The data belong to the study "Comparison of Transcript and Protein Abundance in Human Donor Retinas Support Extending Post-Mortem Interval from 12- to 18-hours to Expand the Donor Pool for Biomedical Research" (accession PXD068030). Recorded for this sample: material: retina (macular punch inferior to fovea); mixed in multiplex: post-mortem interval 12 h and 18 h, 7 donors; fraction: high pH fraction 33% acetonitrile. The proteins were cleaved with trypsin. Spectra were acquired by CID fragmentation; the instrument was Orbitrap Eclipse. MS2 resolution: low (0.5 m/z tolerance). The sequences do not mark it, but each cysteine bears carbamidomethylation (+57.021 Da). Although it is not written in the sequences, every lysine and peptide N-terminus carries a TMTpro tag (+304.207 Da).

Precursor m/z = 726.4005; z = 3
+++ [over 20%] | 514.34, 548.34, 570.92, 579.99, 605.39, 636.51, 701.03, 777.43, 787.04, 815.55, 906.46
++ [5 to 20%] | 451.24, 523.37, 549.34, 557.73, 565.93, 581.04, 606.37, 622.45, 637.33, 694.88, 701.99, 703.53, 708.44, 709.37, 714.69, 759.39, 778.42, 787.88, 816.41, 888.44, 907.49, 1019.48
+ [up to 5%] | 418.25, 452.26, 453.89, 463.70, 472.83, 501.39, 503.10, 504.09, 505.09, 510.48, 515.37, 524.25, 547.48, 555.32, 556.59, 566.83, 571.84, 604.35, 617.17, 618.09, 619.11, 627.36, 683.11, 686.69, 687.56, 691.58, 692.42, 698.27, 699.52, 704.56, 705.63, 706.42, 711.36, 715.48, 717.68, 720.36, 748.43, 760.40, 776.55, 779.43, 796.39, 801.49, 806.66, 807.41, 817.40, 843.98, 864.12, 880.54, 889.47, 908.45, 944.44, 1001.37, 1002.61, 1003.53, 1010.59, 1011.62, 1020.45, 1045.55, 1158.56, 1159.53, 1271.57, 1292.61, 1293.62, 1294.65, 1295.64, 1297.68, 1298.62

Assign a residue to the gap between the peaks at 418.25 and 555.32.
For a gap of 137.07, the match is histidine (H), with residue mass 137.06.

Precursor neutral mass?
From (m/z − 1.00728) × 3 we get 2176.180 Da.

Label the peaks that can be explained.
418.25: b1
451.24: y1
452.26: y1 isotope
514.34: b6-H2O++
523.37: b6++
548.34: y2
549.34: y2 isotope
555.32: b2
570.92: b7-H2O++
579.99: b7++
605.39: y3
606.37: y3 isotope
636.51: b8++
701.03: b9++
759.39: y5-H2O
777.43: y5
778.42: y5 isotope
787.04: b11++
815.55: b12++
864.12: b13++
888.44: y6-H2O
906.46: y6
907.49: y6 isotope
944.44: b5
1019.48: y7
1020.45: y7 isotope
1158.56: b7
1159.53: b7 isotope

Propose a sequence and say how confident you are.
{"IHCTQTLLEGDGPK": "confident"}

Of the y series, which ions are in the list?
y1, y2, y3, y5, y6 and y7.

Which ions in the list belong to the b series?
b1, b2, b5, b6, b7, b8, b9, b11, b12 and b13.

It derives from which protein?
Cellular retinoic acid-binding protein 1 (CRABP1, P29762), residues 94 to 107.